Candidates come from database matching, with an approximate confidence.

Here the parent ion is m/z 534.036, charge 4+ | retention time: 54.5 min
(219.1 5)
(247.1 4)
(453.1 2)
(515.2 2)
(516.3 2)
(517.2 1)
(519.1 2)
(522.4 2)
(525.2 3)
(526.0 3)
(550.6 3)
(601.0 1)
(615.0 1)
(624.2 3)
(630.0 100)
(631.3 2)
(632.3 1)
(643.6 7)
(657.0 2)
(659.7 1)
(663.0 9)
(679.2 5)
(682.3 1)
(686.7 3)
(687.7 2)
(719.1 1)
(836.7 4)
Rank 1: FVSKEGEAGEAIVAIAEREK - 99%
Chemical formula: C93H153N25O32
Calculated monoisotopic mass: 2132.1113 Da
Share of listed intensity explained: 80%
Bonds covered: 5 of 19
From protein: UspA domain-containing protein (A0A8W8MRT0)
Organism: Magallana gigas
Precursor neutral mass: 2132.115 Da
What each peak is: 219.1 a2+ | 247.1 b2+ | 550.6 y10++ | 630.0 y18+++ | 631.3 b6-NH3+ | 643.6 y12++ | 663.0 y19+++ or b19+++ | 679.2 y13++ | 836.7 y16++

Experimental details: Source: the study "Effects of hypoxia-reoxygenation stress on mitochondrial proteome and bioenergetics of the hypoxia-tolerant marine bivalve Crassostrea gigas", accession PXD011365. The sample originates from Magallana gigas. Cleavage enzyme: trypsin. The method of fragmentation was CID. Fragment masses are of low resolution, good to about 0.5 m/z.